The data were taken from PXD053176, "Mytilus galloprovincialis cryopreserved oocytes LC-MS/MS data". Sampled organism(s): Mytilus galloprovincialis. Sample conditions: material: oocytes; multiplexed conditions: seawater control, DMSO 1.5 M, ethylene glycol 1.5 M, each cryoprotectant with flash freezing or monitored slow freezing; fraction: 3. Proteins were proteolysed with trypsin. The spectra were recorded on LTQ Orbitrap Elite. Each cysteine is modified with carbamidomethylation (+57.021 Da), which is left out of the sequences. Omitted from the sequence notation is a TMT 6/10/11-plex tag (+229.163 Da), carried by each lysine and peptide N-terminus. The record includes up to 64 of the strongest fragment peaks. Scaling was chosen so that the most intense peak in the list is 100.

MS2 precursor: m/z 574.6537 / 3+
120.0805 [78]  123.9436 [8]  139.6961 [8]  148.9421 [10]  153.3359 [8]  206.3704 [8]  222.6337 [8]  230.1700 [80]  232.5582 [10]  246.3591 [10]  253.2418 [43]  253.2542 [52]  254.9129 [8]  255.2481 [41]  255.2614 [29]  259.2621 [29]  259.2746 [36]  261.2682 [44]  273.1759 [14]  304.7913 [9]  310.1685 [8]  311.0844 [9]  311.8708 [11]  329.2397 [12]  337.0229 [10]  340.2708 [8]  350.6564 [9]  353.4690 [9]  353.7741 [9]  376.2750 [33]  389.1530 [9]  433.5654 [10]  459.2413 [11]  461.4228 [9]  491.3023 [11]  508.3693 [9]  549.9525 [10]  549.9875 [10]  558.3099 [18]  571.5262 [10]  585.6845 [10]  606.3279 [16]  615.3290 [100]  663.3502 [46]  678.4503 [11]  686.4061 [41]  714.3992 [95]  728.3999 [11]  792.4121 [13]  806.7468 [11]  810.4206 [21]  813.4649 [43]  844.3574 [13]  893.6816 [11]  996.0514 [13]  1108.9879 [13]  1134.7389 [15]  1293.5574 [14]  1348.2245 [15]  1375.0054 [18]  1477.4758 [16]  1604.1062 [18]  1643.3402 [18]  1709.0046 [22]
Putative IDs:
#1 DNVGVVVFGN(+0.98)DK: 99%
PTMs: deamidation on N10
Formula: C71[13C]8H126N16[15N]2O24
Backbone bonds with an ion: 10 of 11
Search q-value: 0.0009
Organism: Mytilus galloprovincialis
Precursor neutral mass: 1720.939 Da
Ion assignments: 615.3290 [b(4)], 714.3992 [b(5)], 230.1700 [tag ion], 120.0805 [imm. F], 663.3502 [y(4)], 813.4649 [b(6)], 686.4061 [a(5)], 376.2750 [y(1)], 810.4206 [y(5)], 558.3099 [b(3)], 606.3279 [y(3)], 792.4121 [y(5)-H2O], 491.3023 [y(2)], 459.2413 [b(2)]